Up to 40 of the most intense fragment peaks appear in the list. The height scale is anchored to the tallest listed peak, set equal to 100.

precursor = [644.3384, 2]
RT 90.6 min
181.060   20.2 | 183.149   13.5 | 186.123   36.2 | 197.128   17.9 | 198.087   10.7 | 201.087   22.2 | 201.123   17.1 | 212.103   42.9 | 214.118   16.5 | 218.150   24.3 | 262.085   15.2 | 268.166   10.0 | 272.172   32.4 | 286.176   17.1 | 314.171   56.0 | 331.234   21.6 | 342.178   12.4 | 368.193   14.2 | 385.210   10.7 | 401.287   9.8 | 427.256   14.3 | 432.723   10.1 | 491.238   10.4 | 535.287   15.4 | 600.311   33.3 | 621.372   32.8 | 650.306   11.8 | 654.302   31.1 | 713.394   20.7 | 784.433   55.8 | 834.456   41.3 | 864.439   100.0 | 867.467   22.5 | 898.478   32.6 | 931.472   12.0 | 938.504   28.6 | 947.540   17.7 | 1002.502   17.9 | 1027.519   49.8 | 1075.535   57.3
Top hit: TALAM(+15.99)ALAQEPR
Reliability: 99%
Calculated mass: 1286.6653 Da | Precursor mass error: -2.3 ppm | Matched intensity: 24% | Cleavages seen: 6 of 11 | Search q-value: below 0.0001 | Precursor neutral mass: 1286.662 Da | Order not shown by the fragments: T1-L3, A8-E10, P11-R12
Assignments:
m/z 784.433: y7
m/z 600.311: y5
m/z 272.172: y2
m/z 938.504: y9-CH4SO
m/z 867.467: y8-CH4SO
m/z 713.394: y6
m/z 1002.502: y9
m/z 286.176: b3
m/z 931.472: y8
m/z 268.166: b3-H2O
Likely also present: NM(+15.99)ENYGYLIR, charge 2, m/z 644.80; its peaks: b2 262.085, y3 401.287, y5 621.372, y7 898.478, y8 1027.519

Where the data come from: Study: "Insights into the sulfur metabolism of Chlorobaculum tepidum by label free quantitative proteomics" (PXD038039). The analysed material came from Chlorobaculum tepidum TLS. Label-free proteomics of the green sulfur bacterium Chlorobaculum tepidum at different metabolic states: sulfur production (10 h), start (20 h) and end (40 h) of sulfur consumption after incubation. Whole cell lysates and purified extracellular sulfur globules were analysed. Digestion protease: trypsin. Fragment ions were generated by HCD.